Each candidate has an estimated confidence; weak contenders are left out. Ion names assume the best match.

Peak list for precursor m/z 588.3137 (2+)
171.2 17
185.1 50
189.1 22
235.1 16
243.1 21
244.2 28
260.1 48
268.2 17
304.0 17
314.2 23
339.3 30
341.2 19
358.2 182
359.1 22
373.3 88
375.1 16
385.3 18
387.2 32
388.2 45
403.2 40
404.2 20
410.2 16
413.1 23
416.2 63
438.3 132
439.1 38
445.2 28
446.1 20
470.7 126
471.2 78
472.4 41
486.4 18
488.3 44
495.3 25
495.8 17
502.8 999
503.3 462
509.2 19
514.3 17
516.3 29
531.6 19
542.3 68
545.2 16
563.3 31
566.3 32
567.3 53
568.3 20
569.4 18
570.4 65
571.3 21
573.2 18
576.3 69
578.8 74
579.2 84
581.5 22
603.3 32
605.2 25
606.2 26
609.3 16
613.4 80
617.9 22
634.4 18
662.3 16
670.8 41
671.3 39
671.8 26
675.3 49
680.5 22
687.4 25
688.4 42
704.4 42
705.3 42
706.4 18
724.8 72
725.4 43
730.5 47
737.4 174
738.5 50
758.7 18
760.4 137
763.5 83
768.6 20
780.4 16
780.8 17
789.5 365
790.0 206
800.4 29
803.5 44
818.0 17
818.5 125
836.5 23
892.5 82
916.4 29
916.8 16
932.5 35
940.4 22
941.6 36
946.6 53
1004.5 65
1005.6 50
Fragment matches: y2 244.2 | y3 358.2 | y3 M+1 359.1 | a4 388.2 | b4 416.2 | y4 471.2 | y5 542.3 | b5 563.3 | parent-H2O^2 579.2 | y6 613.4 | b7-H2O 687.4 | b7 705.3 | b7 M+1 706.4 | y7 760.4 | b8-H2O 800.4 | b8 818.5 | b9 932.5 | y8 946.6
Match: SAAWFAAINPK
Reliability: 0.90
Next best: none
Monoisotopic mass: 1174.6135 Da
Error: -0.5 ppm
Bond coverage: 7 of 10
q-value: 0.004
Source protein: Glutathione transferase (AB1Y20_002415, A0AB34JB97)
Location: 53-63
Organism: Prymnesium parvum
Measured neutral mass: 1174.613 Da

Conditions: Sample source (organism): Prymnesium parvum. Recorded for this sample: strain: 12B1; material: lyophilized cell pellet; extract: tryptic peptides (urea/SDS lysate). For digestion, trypsin was used. Precursors were fragmented using CID; instrument: Orbitrap Fusion. Fragment masses are of low resolution, good to about 0.5 m/z.